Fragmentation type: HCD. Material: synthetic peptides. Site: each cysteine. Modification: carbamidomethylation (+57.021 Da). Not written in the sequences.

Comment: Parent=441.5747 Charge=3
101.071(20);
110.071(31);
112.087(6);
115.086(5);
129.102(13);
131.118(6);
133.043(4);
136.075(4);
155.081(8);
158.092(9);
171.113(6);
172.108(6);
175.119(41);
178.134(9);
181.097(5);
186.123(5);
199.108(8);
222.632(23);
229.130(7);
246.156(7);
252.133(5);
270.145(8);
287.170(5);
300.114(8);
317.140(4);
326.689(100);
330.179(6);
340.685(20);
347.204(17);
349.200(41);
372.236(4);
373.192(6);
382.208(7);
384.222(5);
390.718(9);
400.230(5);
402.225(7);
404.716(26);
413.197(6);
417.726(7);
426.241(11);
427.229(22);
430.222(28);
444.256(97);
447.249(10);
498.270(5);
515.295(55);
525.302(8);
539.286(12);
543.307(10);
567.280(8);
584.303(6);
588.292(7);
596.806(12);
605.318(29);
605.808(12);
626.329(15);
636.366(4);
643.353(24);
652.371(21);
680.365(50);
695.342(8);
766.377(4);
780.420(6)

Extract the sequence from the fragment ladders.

For the precursor at m/z 441.5747 in charge state 3+, the neutral mass is 1321.702 Da.

Starting from water plus a proton (19.018), the y series reads from the C-terminus:
y1 175.119: +156.101 = R
y2 246.156: +71.037 = A
y3 347.204: +101.048 = T
y4 444.256: +97.052 = P
y5 515.295: +71.039 = A
y6 643.353: +128.058 = Q
Interval from the last y ion to the full peptide (MH+): 679.36 = an open gap

b ladder, starting at 1.007 for a proton, read from the N-terminus:
b? 430.222: +429.215 = an open gap
b? 543.307: +113.085 = L/I
b? 680.365: +137.058 = H

Reading, N- to C-terminus: {429.215}LHQAPTAR (unresolved stretches are given as masses). L = Leu or Ile.

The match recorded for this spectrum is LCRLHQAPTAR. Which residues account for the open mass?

- LC[+57.0215]R: calculated 429.216, observed 429.215
The peptide's calculated mass is 1321.704 Da.

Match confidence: confident, 99%
Fragment assignments:
mz,ion
101.07,imm. Q
110.07,imm. H
112.09,imm. R-NH3
133.04,imm. C(cam)
158.09,y1-NH3
171.11,internal-PT-CO
175.12,y1
181.10,internal-PT-H2O
199.11,internal-PT
222.63,y4²⁺
229.13,y2-NH3
246.16,y2
252.13,internal-APT-H2O
270.15,internal-APT
317.14,internal-CR
330.18,y3-NH3
340.69,b5²⁺
347.20,y3
402.23,a3
404.72,b6²⁺
413.20,b3-NH3
427.23,y4-NH3
430.22,b3
444.26,y4
447.25,y8²⁺
498.27,y5-NH3
515.30,y5
525.30,y9²⁺
539.29,b9²⁺
543.31,b4
567.28,internal-CRLH
596.81,y10-NH3²⁺
605.32,y10²⁺
626.33,y6-NH3
643.35,y6
652.37,a5
680.37,b5